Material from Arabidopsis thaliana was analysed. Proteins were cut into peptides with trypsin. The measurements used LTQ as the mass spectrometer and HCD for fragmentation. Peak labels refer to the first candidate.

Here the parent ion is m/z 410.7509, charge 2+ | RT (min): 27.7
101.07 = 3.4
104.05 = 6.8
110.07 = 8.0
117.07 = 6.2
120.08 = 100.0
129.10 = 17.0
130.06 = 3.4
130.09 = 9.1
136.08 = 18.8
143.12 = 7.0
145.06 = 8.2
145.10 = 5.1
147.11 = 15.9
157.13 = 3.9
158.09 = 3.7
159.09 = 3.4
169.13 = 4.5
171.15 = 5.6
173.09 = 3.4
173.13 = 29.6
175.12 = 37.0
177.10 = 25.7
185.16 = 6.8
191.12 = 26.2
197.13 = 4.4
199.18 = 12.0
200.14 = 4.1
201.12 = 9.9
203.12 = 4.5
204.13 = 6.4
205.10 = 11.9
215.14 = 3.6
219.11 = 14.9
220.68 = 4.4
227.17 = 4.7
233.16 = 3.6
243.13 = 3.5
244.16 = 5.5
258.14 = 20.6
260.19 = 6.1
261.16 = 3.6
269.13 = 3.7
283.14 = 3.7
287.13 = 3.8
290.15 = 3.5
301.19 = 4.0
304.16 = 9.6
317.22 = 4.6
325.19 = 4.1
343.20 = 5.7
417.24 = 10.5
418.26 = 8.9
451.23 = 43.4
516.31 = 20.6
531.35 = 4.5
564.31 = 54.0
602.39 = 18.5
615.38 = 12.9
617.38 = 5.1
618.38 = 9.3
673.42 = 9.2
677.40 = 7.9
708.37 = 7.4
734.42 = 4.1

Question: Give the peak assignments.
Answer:
120.08 Imm-F
191.12 a2
602.39 y6
129.10 y1-H2O
147.11 y1
219.11 b2
201.12 y4-NH3(2+)
673.42 y7
130.09 y1-NH3
418.26 y4
260.19 y2
343.20 int(AAIS)
531.35 y5
290.15 b3

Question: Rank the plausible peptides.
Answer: FAAISALK
Estimated confidence: very strong

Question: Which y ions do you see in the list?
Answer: y1, y2, y4, y5, y6 and y7.

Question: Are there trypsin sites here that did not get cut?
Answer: No missed cleavages.

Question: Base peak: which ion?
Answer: The peak at m/z 120.08 is Imm-F: the immonium ion of phenylalanine.